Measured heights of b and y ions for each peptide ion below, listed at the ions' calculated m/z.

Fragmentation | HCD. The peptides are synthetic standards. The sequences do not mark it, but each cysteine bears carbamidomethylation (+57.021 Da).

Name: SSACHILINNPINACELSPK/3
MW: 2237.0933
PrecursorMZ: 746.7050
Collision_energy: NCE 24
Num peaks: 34
147.113 4 y1
175.071 1 b2
244.166 19 y2
331.198 22 y3
385.187 2 b7 2+
402.700 1 y7 2+
441.729 1 b8 2+
444.282 4 y4
459.721 4 y8 2+
498.750 7 b9 2+
543.198 3 b5
555.772 51 b10 2+
564.790 60 y10 2+
573.324 4 y5
604.298 26 b11 2+
621.811 9 y11 2+
656.282 13 b6
660.840 6 b12 2+
717.862 3 b13 2+
733.355 20 y6
735.375 12 y13 2+
753.380 9 b14 2+
769.366 20 b7
804.392 22 y7
882.450 22 b8
918.435 100 y8
996.493 14 b9
997.975 2 b18 2+
1031.519 9 y9
1032.522 8 y18 2+
1110.536 38 b10
1128.572 24 y10
1242.615 2 y11
1320.673 2 b12

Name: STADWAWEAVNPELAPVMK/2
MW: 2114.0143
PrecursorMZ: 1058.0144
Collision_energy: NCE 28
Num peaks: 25
147.113 6 y1
189.087 5 b2
278.153 15 y2
375.151 20 b4
377.222 1 y3
474.274 100 y4
545.312 37 y5
561.230 24 b5
632.267 42 b6
658.396 9 y6
742.384 2 y13 2+
787.438 2 y7
818.347 20 b7
884.491 81 y8
947.389 18 b8
998.534 91 y9
1018.427 22 b9
1097.602 46 y10
1117.495 13 b10
1168.639 64 y11
1231.538 6 b11
1297.682 56 y12
1483.761 51 y13
1554.798 22 y14
1641.754 2 b15

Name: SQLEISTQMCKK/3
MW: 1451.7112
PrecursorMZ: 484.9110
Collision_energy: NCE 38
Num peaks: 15
147.113 31 y1
216.098 97 b2
275.208 32 y2
329.182 13 b3
398.196 12 y6 2+
435.238 58 y3
441.712 23 y7 2+
458.225 4 b4
498.254 14 y8 2+
566.279 53 y4
694.337 18 y5
795.385 41 y6
882.417 100 y7
995.501 31 y8
1124.544 5 y9

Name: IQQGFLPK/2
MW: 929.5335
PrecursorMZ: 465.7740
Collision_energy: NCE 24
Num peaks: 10
147.113 24 y1
242.150 52 b2
244.166 41 y2
357.250 10 y3
370.208 8 b3
409.232 35 y7 2+
561.340 21 y5
689.398 100 y6
784.435 7 b7
817.457 37 y7

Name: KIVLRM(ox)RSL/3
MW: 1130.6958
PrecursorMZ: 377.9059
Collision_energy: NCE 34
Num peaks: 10
132.102 6 y1
219.134 6 y2
242.186 2 b2
339.689 2 y5 2+
375.235 6 y3
379.241 1 b6 2+
396.231 6 y6 2+
445.766 100 y7 2+
502.308 87 y8 2+
522.270 2 y4

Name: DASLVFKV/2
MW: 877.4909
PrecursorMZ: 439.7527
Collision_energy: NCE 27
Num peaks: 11
118.086 72 y1
187.071 87 b2
246.181 71 y2
274.103 44 b3
387.187 14 b4
393.250 80 y3
486.256 8 b5
492.318 87 y4
605.402 41 y5
692.434 100 y6
761.419 6 b7

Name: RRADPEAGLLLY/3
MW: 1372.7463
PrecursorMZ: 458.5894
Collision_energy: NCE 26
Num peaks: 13
182.081 30 y1
250.140 3 b4 2+
295.165 6 y2
313.210 1 b2
363.188 1 b6 2+
398.707 1 b7 2+
427.217 5 b8 2+
483.759 41 b9 2+
499.274 11 b4
540.301 100 b10 2+
596.844 51 b11 2+
966.512 1 b9
1079.596 1 b10

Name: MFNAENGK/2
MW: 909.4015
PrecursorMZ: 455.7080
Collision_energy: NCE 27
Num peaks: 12
147.113 1 y1
204.134 3 y2
279.116 20 b2
316.654 1 y6 2+
318.177 14 y3
390.188 4 y7 2+
393.159 4 b3
447.220 11 y4
464.196 1 b4
518.257 25 y5
632.300 100 y6
779.368 55 y7

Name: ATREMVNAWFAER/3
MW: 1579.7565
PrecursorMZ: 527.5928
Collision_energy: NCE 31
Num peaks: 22
173.092 1 b2
175.119 15 y1
261.637 6 y4 2+
295.142 2 b5 2+
304.162 7 y2
329.193 1 b3
354.677 1 y5 2+
375.199 35 y3
401.697 6 b7 2+
437.216 6 b8 2+
458.236 2 b4
522.267 100 y4
530.256 1 b9 2+
562.271 1 y9 2+
589.276 17 b5
688.345 19 b6
708.346 38 y5
779.383 15 y6
802.388 20 b7
873.425 37 b8
893.426 12 y7
1059.504 5 b9

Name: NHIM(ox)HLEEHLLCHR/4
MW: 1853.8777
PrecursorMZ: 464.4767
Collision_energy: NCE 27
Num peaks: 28
175.119 35 y1
252.109 29 b2
279.150 8 y6 3+
293.150 18 y4 2+
312.178 14 y2
325.147 22 b5 2+
349.692 25 y5 2+
365.193 15 b3
386.510 17 b9 3+
402.873 11 y9 3+
418.221 10 y6 2+
446.211 7 b7 2+
472.209 100 y3
482.743 11 y7 2+
497.571 11 y11 3+
510.732 14 b8 2+
512.229 6 b4
535.266 44 y12 3+
547.264 68 y8 2+
579.261 69 b9 2+
580.952 6 y13 3+
585.293 94 y4
603.806 67 y9 2+
635.803 12 b10 2+
649.287 15 b5
672.336 18 y10 2+
698.377 25 y5
1020.457 9 b8

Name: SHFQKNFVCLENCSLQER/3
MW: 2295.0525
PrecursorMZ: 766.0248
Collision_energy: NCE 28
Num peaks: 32
175.119 14 y1
225.098 88 b2
304.162 13 y2
372.167 27 b3
432.220 25 y3
445.219 20 b7 2+
453.709 5 y7 2+
494.754 9 b8 2+
500.225 20 b4
545.304 14 y4
574.769 21 b9 2+
574.772 21 y9 2+
628.320 6 b5
631.311 11 b10 2+
632.336 48 y5
654.787 11 y10 2+
695.832 13 b11 2+
742.363 11 b6
752.854 11 b12 2+
792.367 49 y6
889.432 20 b7
898.925 9 y14 2+
906.410 100 y7
962.954 9 y15 2+
988.500 26 b8
1035.452 91 y8
1036.488 63 y16 2+
1148.531 50 b9
1148.536 50 y9
1308.567 56 y10
1407.635 8 y11
1668.747 3 y13

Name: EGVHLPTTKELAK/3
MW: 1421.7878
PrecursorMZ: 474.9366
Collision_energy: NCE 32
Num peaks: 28
147.113 94 y1
187.071 34 b2
218.150 50 y2
286.140 4 b3
294.689 17 y5 2+
317.171 2 b6 2+
331.234 41 y3
345.213 16 y6 2+
395.737 8 y7 2+
423.199 41 b4
444.263 99 y8 2+
460.277 92 y4
482.267 3 b9 2+
500.806 41 y9 2+
536.283 55 b5
546.788 8 b10 2+
569.335 24 y10 2+
588.372 65 y5
603.330 4 b11 2+
618.869 3 y11 2+
633.336 4 b6
638.848 12 b12 2+
647.380 12 y12 2+
689.419 68 y6
734.383 9 b7
790.467 39 y7
887.520 100 y8
1000.604 11 y9

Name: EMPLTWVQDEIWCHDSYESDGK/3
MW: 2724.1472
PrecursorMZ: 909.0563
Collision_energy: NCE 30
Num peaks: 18
147.113 12 y1
204.134 100 y2
261.090 47 b2
319.161 14 y3
406.193 57 y4
692.267 39 y11 2+
785.331 52 y7
813.330 17 y13 2+
870.844 21 y14 2+
900.358 16 y8
934.873 15 y15 2+
984.407 65 y16 2+
1037.417 63 y9
1077.447 53 y17 2+
1127.971 70 y18 2+
1184.513 16 y19 2+
1197.448 58 y10
1233.039 22 y20 2+

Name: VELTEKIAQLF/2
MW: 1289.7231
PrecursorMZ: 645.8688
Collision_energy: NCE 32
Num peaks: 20
166.086 39 y1
229.118 100 b2
279.170 28 y2
342.202 10 b3
407.229 2 y3
443.250 6 b4
478.266 1 y4
506.787 2 b9 2+
572.293 6 b5
591.350 2 y5
700.388 6 b6
719.445 9 y6
813.472 16 b7
848.488 11 y7
884.509 16 b8
949.535 19 y8
1012.567 24 b9
1062.619 16 y9
1125.651 3 b10
1191.662 3 y10